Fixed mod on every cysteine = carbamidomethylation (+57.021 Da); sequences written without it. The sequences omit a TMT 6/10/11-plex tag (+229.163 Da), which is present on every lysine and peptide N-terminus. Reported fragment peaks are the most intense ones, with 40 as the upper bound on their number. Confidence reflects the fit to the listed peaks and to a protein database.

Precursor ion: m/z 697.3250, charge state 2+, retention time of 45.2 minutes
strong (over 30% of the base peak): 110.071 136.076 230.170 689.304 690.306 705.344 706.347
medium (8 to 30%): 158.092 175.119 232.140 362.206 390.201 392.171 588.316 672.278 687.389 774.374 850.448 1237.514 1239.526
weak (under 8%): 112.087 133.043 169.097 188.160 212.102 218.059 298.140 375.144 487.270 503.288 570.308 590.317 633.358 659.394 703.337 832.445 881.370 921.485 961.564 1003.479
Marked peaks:
m/z 175.119: y1 +R
m/z 392.171: y3 +GC
m/z 689.304: y6 +PAE
m/z 390.201: b1 +C
m/z 503.288: b2 +L
m/z 590.317: b3 +S
m/z 705.344: b4 +D
m/z 158.092: y1-NH3
m/z 375.144: y3-NH3
m/z 672.278: y6-NH3
m/z 362.206: a1
m/z 298.140: PAE internal
m/z 112.087: imm R-NH3
m/z 133.043: imm C(cam)
m/z 230.170: cleaved tag
Candidate: CLSDPAEGCR 0.99
Mods: only the fixed ones | Monoisotopic mass: 1392.6329 Da | Mass error: +1.8 ppm | Explained intensity: 42% | Bonds covered: 6 of 9 | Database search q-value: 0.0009 | Source protein: Dynein axonemal assembly factor 5 (DNAAF5, Q86Y56) | Order taken from the database: P5-E7, G8-C9

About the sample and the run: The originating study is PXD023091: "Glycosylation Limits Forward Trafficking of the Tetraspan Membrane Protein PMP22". organism=Homo sapiens. Conditions of this sample: strain: HEK293; material: cell lysate; treatment: anti-myc co-immunoprecipitation (PMP22 bait); extract: anti-myc immunoprecipitate; method: TMT 6-plex, MudPIT LC-MS/MS. Protease used: trypsin. Fragmentation type: HCD.